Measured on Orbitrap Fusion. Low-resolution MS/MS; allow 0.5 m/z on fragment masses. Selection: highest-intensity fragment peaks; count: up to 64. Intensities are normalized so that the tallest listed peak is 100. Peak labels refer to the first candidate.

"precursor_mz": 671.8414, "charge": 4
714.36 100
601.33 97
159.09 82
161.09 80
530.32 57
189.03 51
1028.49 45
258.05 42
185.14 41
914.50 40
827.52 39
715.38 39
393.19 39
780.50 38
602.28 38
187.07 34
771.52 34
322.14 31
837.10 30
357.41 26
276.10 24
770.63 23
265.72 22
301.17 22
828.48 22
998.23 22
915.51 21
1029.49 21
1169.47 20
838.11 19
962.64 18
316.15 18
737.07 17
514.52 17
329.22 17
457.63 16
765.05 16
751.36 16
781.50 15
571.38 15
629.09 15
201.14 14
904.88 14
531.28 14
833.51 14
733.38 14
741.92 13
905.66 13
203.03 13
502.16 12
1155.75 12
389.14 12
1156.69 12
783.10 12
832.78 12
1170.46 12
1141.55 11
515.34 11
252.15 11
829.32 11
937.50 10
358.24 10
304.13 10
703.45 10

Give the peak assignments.
y1 +R[Label:13C(6)15N(4)] 185.14
y2 +H 322.14
y3 +A 393.19
y4 +H 530.32
y4^2+ 265.72
y5 +A 601.33
y5^2+ 301.17
y6 +I 714.36
y7 +L 827.52
y8 +S 914.50
y9 +N 1028.49
y10 +L 1141.55
y10^2+ 571.38
y13^2+ +TDD 737.07
y14^2+ +S 780.50
y15^2+ +L 837.10
y16^2+ +K[Label:13C(6)15N(2)] 904.88
y17^2+ +D 962.64
y18^2+ +A 998.23
y19^3+ +L 703.45
y20^3+ +D 741.92
y21^2+ +S 1155.75
y23^3+ +SV 832.78
b2 +GM 189.03
b3 +S 276.10
y2-H2O 304.13
b3-H2O 258.05
a2 161.09
a8 733.38
y4 13C 531.28
y5 13C 602.28
y6 13C 715.38
y7 13C 828.48
y8 13C 915.51
y9 13C 1029.49

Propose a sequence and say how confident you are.
1. GMSVSDLADK[Label:13C(6)15N(2)]LSTDDLNSLIAHAHR[Label:13C(6)15N(4)] (confidence 99%)

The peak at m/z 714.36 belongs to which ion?
m/z: 714.36 | Ion: y6 | Description: the last 6 residues (IAHAHR), charge 1+

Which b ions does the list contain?
b2 and b3.

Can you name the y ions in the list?
y1, y2, y3, y4, y5, y6, y7, y8, y9, y10, y13, y14, y15, y16, y17, y18, y19, y20, y21 and y23.

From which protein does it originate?
MICOS complex subunit MIC60 (IMMT, Q16891), residues 386 to 410.